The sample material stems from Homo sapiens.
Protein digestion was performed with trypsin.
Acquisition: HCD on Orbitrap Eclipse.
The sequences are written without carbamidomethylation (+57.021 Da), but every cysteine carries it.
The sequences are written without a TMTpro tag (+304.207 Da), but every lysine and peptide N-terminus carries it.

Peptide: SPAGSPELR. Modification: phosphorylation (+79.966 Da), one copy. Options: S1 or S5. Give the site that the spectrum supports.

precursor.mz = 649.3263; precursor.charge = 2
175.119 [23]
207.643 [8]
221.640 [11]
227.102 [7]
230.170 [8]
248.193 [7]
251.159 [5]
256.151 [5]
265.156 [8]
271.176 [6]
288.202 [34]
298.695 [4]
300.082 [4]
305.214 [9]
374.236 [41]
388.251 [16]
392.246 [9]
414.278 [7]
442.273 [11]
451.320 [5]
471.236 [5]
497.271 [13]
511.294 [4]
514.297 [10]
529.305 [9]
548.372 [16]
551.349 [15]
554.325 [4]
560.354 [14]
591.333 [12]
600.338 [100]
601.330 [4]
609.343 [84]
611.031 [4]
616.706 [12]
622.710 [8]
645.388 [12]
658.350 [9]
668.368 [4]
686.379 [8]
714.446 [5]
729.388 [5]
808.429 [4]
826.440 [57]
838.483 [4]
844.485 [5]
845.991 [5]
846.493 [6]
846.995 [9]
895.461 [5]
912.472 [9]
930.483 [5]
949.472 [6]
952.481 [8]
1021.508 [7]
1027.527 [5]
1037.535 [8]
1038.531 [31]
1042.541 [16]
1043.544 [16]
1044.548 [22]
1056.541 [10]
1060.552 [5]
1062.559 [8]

S1 accounts for y6 at 658.350, y7 at 729.388 and y8 at 826.440, which S5 cannot do. The site turns out to be S1: S(+79.97)PAGSPELR.

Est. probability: 99%
Annotated peaks: y1 at 175.119, y2-NH3 at 271.176, y2 at 288.202, tag ion at 305.214, y4-NH3 at 497.271, y4 at 514.297, parent-H3PO4 2+ at 600.338, y5 at 601.330, y6 at 658.350, b5-H3PO4 at 686.379, y7 at 729.388, y8-H2O at 808.429, y8 at 826.440, b7-H3PO4 at 912.472